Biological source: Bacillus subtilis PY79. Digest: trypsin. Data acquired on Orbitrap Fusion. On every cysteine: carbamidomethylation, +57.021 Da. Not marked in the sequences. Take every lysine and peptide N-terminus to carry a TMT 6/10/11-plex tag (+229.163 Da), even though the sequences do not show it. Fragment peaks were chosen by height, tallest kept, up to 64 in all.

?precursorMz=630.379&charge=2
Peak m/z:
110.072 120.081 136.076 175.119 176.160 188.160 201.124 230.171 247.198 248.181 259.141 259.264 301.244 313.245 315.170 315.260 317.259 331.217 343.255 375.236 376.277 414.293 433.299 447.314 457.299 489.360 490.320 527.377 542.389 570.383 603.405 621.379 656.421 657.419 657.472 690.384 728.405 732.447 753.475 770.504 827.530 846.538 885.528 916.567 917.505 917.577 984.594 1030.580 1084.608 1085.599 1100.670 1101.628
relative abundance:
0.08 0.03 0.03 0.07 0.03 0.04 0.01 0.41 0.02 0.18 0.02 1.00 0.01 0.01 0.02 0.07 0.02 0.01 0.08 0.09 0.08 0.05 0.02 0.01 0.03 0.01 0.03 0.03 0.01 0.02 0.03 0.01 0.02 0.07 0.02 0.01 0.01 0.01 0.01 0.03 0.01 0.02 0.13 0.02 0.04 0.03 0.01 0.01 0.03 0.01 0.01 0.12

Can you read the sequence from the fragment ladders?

Precursor: m/z 630.379; charge: 2+; neutral mass: 1258.743 Da.

y ladder, read from the C-terminal end, beginning with water plus a proton (19.018):
y1 175.119: +156.101 = R
y3 375.236: +200.117 = a mass that would fit L/I + S, or T + V
y? 690.384: +315.148 = a gap that this step does not resolve
y? 917.505: +227.121 = a mass that would fit A + R, or L/I + N, or Q + V
What remains between the final y ion and the whole peptide (MH+)? 342.25 = L/I with the terminal +229.16

Stepping through the b ions from the N-terminus, beginning from a proton (1.007):
b1 343.255: +342.248 = L/I with the terminal +229.16
b2 457.299: +114.044 = N
b3 570.383: +113.084 = L/I
b4 657.419: +87.036 = S
b5 770.504: +113.085 = L/I
b6 885.528: +115.024 = D
b7 984.594: +99.066 = V
Gap from the last b ion to MH+ - H2O: 257.15 = a mass that would fit R + T

Given the precursor mass, the b ion at 984.594 and the y ion at 175.119 break bonds that are 101.04 apart: T

The matching peptide is INLSLDVTR; 1258.745 Da is its calculated mass. Caveat: nothing in these steps tells L from I.

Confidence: secure
Labelled peaks: y1 = 175.12, y3 = 375.24, y6 = 690.38, y8 = 917.51, b1 = 343.26, b2 = 457.30, b3 = 570.38, b4 = 657.42, b5 = 770.50, b6 = 885.53, b7 = 984.59, y2-NH3 = 259.14, b5-NH3 = 753.48, a1 = 315.26, a3 = 542.39, prec-H2O^2 = 621.38, NLS internal = 315.17, cleaved tag = 230.17
Probably mixed in: IALELGGK, charge 2, m/z 629.91; its peaks: y1 = 376.28, b2 = 414.29, y2 = 433.30, y3 = 490.32, b3 = 527.38, y4 = 603.41, b4 = 656.42, y5 = 732.45, y7 = 916.57